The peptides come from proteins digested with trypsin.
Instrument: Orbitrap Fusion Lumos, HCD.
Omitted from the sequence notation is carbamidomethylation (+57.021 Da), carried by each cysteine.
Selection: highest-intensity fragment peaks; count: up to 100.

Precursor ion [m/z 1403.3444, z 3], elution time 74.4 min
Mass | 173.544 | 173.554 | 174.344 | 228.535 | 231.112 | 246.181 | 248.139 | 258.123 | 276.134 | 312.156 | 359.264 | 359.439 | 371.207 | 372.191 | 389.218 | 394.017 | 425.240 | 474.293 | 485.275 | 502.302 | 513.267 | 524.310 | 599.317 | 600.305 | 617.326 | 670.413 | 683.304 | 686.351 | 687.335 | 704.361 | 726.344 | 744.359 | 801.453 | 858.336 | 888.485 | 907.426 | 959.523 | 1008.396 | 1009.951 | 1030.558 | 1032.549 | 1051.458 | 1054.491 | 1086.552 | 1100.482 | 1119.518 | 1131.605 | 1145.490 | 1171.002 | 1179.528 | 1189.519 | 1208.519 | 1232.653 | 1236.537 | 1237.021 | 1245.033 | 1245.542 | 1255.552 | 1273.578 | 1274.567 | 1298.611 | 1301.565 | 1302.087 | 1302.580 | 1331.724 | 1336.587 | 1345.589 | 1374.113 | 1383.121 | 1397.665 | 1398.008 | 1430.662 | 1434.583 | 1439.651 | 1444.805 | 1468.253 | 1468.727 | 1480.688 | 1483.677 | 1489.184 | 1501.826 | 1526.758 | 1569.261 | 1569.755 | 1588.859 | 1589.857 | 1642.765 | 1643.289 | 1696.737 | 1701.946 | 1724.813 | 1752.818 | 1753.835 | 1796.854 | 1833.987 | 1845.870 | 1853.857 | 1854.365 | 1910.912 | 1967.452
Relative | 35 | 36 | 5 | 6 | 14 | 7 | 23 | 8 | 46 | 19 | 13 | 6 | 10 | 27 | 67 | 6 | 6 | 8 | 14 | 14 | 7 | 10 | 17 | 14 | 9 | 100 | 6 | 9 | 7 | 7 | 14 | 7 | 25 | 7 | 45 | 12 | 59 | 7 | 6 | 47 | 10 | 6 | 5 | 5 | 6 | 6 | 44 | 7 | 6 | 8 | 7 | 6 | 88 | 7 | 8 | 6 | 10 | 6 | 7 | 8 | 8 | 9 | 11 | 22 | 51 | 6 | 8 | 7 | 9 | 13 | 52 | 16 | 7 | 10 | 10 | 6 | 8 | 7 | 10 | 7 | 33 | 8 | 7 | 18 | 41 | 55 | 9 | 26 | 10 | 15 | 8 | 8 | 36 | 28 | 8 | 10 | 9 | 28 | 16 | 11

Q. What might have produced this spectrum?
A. QFLLDSGYFSDNILCHFCASMISGLVTTAASMPVDIVK - 0.99

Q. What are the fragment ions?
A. 670.413 y6; 1232.653 y12; 389.218 b3; 959.523 y9; 1589.857 y16 13C; 1398.008 parent-NH3+++ 13C; 1331.724 y13; 1030.558 y10; 276.134 b2; 888.485 y8; 1131.605 y11; 1588.859 y16; 1501.826 y15; 1854.365 y34++ 13C; 372.191 b3-NH3; 801.453 y7; 248.139 a2; 312.156 int. PVD; 1569.755 y29++ 13C; 599.317 b5-H2O; 1701.946 y17; 502.302 b4; 600.305 b5-NH3; 485.275 b4-NH3; 1397.665 parent-NH3+++; 359.264 y3; 907.426 b8-NH3; 1245.542 b21-H2O++ 13C; 524.310 int. PVDIV; 371.207 b3-H2O; 1483.677 b13-NH3; 1444.805 y14; 1853.857 y34++; 617.326 b5; 686.351 b6-H2O; 1345.589 b23-NH3++; 258.123 b2-H2O; 474.293 y4; 1179.528 b20-H2O++; 704.361 b6; 744.359 b7-NH3; 1273.578 b11; 687.335 b6-NH3; 1569.261 y29++; 246.181 y2; 1100.482 b18-H2O++; 1255.552 b11-H2O; 425.240 int. PVDI; 1245.033 b21-H2O++; 1054.491 b9-NH3

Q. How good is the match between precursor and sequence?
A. Theoretical m/z 1403.3452; mass error -0.6 ppm.

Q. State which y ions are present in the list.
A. y2, y3, y4, y6, y7, y8, y9, y10, y11, y12, y13, y14, y15, y16, y17, y29 and y34.

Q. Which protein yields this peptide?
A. Mitochondrial 2-oxoglutarate/malate carrier protein (Slc25a11, Q9CR62), residues 207 to 244.

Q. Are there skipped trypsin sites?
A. No.